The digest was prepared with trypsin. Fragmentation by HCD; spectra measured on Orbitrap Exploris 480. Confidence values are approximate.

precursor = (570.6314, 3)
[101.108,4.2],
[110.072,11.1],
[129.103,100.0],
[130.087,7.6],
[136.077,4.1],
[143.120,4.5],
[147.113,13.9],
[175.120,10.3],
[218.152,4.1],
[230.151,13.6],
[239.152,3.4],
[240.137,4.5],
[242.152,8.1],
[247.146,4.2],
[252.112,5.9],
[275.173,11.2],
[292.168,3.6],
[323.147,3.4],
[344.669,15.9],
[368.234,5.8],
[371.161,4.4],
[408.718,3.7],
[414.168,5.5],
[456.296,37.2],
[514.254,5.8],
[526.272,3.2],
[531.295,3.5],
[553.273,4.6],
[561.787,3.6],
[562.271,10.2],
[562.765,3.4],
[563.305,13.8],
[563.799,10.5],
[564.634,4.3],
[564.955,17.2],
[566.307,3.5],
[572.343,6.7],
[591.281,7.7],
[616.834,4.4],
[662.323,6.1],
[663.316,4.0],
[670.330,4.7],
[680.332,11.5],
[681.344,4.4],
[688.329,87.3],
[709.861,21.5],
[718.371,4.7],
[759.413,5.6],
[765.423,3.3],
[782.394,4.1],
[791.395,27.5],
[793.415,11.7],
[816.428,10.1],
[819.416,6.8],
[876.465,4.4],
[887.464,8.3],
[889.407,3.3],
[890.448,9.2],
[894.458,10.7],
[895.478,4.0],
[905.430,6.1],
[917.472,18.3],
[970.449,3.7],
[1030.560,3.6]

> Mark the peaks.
{"y1": 147.113, "y2": 218.152, "y3": 275.173, "y6": 591.281, "y7": 688.329, "y7^2+": 344.669, "y8": 816.428, "y8^2+": 408.718, "y9": 917.472, "y10": 1030.560, "y11^2+": 566.307, "y12^2+": 616.834, "y13^2+": 681.344, "y14^2+": 709.861, "y15^2+": 791.395, "b2": 292.168, "b6": 680.332, "b7": 793.415, "b8": 894.458, "b13^2+": 718.371, "b15^2+": 782.394, "y1-H2O": 129.103, "y1-NH3": 130.087, "y7-H2O": 670.330, "b6-H2O": 662.323, "b8-H2O": 876.465, "a1": 101.108, "a7": 765.423, "precursor-H2O^3+": 564.634, "precursor-NH3^3+": 564.955, "int. TK": 230.151, "int. PSND": 414.168, "imm. Y": 136.077}

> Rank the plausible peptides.
#1 KYGETTITKPSNDGAK (prob. 99%)

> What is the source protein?
Shikimate kinase (aroK, Q6M0F1, Methanococcus maripaludis), residues 265 to 280.